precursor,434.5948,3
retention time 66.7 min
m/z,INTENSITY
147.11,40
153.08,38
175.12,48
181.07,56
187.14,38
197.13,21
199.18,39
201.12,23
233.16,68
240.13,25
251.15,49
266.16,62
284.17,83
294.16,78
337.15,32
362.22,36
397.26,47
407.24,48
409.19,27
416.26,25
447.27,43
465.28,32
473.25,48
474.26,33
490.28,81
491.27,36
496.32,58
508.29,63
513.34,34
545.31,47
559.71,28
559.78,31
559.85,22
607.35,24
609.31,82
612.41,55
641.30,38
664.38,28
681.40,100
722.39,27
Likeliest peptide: [+43.0058]-HIITLGQVIHK (0.99)
PTMs: carbamylation on the N-terminus; Formula: C59H100N18O15; Calculated monoisotopic mass: 1300.7616 Da; Share of listed intensity explained: 48%; Taxon: Homo sapiens; Stretches of unproven order: G6-Q7
Fragment matches: {"y1": 147.11, "a1": 153.08, "b1": 181.07, "int. IH": 251.15, "a2": 266.16, "y2": 284.17, "b2": 294.16, "y3": 397.26, "b3": 407.24, "b4-H2O": 490.28, "y4": 496.32, "b4": 508.29, "y5-NH3": 607.35, "y6-NH3": 664.38, "y6": 681.40}

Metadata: Source organism: Homo sapiens. Urea lysis, TCEP/iodoacetamide, Lys-C then trypsin digestion, C18 desalting, hSAX fractionation pooled into 4 fractions; nanoLC C18 50 cm, 220 min gradient, Q Exactive Top10 HCD, label-free quantification. Sample details: strain: NB4; material: cells; medium: RPMI-1640; method: label-free nanoLC-MS/MS, Q Exactive, Top10 HCD. For digestion, trypsin was used. MS2 fragmentation method: HCD.